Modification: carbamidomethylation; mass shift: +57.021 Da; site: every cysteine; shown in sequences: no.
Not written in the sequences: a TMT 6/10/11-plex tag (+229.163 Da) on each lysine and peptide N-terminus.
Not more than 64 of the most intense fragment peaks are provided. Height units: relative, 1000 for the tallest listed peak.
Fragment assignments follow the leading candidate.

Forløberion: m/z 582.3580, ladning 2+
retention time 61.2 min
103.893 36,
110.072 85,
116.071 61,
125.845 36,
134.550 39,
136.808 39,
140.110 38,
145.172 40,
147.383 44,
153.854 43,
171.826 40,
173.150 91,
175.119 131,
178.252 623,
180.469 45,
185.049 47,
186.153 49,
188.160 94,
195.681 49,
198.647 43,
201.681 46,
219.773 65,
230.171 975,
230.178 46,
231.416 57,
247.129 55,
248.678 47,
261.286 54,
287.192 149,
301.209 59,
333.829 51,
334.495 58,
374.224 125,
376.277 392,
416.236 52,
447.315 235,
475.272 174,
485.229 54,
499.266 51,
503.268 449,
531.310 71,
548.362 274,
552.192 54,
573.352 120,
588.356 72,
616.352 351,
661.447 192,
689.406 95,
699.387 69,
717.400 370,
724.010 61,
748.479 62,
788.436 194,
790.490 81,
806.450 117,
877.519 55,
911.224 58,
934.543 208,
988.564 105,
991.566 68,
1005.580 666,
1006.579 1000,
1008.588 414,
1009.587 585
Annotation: 230.171 is whole tag | 503.268 is b(3) | 376.277 is y(1) | 717.400 is b(5) | 616.352 is b(4) | 548.362 is y(3) | 447.315 is y(2) | 788.436 is b(6) | 661.447 is y(4) | 475.272 is a(3) | 287.192 is b(1) | 374.224 is b(2) | 573.352 is precursor-H2O++ | 689.406 is a(5) | 790.490 is y(5) | 588.356 is a(4) | 699.387 is b(5)-H2O | 877.519 is y(6)
Putative peptide: GSELTAK (very strong)
Elemental formula: C45[13C]8H92N10[15N]2O16; Precursor mass error: +4.4 ppm; Species: Desulfitobacterium hafniense; Measured neutral mass: 1162.701 Da

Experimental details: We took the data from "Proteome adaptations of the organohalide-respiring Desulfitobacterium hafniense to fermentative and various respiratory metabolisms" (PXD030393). Sampled organism(s): Desulfitobacterium hafniense DCB-2. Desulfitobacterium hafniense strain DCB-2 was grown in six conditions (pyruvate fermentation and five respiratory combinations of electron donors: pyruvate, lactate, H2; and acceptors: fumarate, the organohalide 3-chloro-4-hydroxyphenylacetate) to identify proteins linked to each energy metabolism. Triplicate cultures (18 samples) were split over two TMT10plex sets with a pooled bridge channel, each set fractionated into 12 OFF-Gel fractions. Recorded for this sample: strain: DCB-2; material: cells; extract: OFF-Gel peptide fraction; fraction: 03. Digestion enzyme: trypsin. Measured on Orbitrap Fusion Lumos (HCD).